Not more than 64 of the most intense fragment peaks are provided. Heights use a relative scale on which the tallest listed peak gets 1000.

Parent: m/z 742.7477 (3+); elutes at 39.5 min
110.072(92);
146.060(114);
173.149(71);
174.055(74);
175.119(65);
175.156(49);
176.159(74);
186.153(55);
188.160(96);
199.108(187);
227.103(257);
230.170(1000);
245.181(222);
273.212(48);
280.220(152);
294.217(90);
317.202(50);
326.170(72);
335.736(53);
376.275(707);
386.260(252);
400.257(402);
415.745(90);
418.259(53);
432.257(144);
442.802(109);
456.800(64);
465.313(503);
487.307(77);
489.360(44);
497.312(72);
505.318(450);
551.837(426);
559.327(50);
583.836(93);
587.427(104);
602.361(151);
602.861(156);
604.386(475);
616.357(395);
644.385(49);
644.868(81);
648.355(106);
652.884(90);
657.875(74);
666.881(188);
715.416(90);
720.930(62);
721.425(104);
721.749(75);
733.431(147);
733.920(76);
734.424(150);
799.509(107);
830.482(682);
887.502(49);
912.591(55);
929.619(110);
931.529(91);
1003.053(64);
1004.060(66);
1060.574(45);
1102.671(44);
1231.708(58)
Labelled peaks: whole tag 230.170 | b1^2+ 294.217 | internal PEV 326.170 | y1 376.275 | y5^2+ 415.745 | b3^2+ 432.257 | y2-H2O 487.307 | y2 505.318 | b5^2+ 583.836 | b1 587.427 | y3 604.386 | b6^2+ 648.355 | y4-H2O 715.416 | y4 733.431 | b3-CH4SO 799.509 | y5 830.482 | b4-CH4SO 912.591 | y6 931.529 | y7 1060.574 | b5-CH4SO 1102.671 | b6-CH4SO 1231.708
Rank 1: [TMT6plex]-K[TMT6plex]M[Oxidation]EIW[Trp->Kynurenin]ETPEVEK[TMT6plex]
Confidence: good, 90%
PTMs: a TMT 6/10/11-plex tag on the N-terminus, a TMT 6/10/11-plex tag on K1, oxidation on M2, oxidation to kynurenine on W5 and a TMT 6/10/11-plex tag on K12; Formula: C91[13C]12H167N18[15N]3O30S; Error: -0.4 ppm; Share of listed intensity explained: 46%; From protein: EH domain-binding protein 1-like protein 1 (Ehbp1l1, Q99MS7); Organism: Mus musculus; Measured neutral mass: 2225.221 Da

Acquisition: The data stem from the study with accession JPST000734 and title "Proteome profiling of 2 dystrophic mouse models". Organism(s): Mus musculus. Sample conditions: strain: C57BL/6 background; material: tibialis anterior muscle; health: mixed: healthy and Duchenne muscular dystrophy models; multiplexed genotypes: wild type, mdx, mdx52 (3 mice each); fraction: IEF fraction 56. Protein digestion was performed with trypsin. MS/MS on Q Exactive, fragmentation by HCD.